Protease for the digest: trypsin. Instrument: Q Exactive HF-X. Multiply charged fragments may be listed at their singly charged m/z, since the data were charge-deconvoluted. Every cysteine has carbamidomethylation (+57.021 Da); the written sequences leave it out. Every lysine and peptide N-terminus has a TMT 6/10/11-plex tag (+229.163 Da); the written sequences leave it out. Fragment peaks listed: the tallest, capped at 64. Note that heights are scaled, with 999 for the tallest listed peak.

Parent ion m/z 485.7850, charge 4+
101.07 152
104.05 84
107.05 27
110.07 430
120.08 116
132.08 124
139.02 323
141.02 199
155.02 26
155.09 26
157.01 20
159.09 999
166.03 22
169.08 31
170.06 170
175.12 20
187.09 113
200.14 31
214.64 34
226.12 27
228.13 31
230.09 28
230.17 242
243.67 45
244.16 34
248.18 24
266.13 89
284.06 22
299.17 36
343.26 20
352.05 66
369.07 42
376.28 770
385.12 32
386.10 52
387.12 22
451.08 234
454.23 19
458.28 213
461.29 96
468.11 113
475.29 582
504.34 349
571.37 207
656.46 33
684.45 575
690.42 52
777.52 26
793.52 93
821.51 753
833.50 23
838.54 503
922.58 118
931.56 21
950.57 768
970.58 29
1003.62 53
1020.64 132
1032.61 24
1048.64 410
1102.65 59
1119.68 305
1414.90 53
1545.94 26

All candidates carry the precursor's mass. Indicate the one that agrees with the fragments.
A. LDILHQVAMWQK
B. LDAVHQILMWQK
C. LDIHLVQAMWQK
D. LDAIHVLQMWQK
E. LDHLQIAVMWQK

A, sequence LDILHQVAMWQK. Per candidate, the matched b and y ions number 11 for A, 6 for B, 9 for C, 6 for D and 7 for E.

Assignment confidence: very high, 99%
Fragment matches:
101.07: imm Q
104.05: imm M
110.07: imm H
159.09: imm W
200.14: QV-CO internal
228.13: QV internal
230.17: intact tag
244.16: y2-NH3²⁺
266.13: HQ internal
299.17: QVA internal
343.26: b1
376.28: y1
458.28: b2
475.29: b6²⁺
504.34: y2
571.37: b3
656.46: a4
684.45: b4
690.42: y3
793.52: a5
821.51: b5
931.56: b6-H2O
1020.64: a7
1048.64: b7
1102.65: b8-NH3
1119.68: b8